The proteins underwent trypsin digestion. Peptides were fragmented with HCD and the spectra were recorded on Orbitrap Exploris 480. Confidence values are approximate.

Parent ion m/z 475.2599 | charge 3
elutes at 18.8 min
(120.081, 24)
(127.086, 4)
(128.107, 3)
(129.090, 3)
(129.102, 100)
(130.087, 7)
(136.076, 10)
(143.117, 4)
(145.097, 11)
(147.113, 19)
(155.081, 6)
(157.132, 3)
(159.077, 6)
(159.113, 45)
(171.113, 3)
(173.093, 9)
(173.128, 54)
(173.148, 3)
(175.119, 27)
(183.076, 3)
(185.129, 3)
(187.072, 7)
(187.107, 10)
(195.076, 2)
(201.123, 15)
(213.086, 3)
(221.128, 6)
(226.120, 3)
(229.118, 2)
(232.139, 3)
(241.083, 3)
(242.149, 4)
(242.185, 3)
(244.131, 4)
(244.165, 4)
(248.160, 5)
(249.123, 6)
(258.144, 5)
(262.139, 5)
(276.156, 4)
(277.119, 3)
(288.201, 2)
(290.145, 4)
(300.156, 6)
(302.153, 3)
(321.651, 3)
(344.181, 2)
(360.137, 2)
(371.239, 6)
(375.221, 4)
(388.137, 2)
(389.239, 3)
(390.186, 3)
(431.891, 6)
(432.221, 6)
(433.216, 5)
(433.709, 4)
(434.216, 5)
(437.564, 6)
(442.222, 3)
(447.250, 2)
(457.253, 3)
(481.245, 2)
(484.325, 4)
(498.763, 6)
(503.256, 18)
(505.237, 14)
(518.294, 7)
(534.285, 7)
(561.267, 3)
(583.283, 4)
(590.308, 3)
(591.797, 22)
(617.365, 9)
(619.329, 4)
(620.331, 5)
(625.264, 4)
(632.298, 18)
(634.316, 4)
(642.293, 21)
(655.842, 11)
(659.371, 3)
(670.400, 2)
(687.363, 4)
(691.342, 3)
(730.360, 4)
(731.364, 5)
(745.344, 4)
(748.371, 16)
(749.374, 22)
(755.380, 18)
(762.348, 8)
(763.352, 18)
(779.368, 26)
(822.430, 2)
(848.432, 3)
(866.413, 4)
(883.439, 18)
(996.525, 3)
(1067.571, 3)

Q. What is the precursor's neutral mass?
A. Neutral mass: 1422.758 Da; formula: (m/z − 1.00728) × 3.

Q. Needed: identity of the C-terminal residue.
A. That is arginine (R).

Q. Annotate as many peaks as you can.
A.
  175.119 y1
  290.145 y2
  505.237 y4
  642.293 y5
  321.651 y5(2+)
  755.380 y6
  883.439 y7
  442.222 y7(2+)
  996.525 y8
  498.763 y8(2+)
  534.285 y9(2+)
  591.797 y10(2+)
  655.842 y11(2+)
  437.564 y11(3+)
  242.185 b2
  625.264 y5-NH3
  866.413 y7-NH3
  433.216 y7-H2O(2+)
  433.709 y7-NH3(2+)
  583.283 y10-NH3(2+)
  300.156 int(DAI)

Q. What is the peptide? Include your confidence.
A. IKDAIQLHNTDR [99%]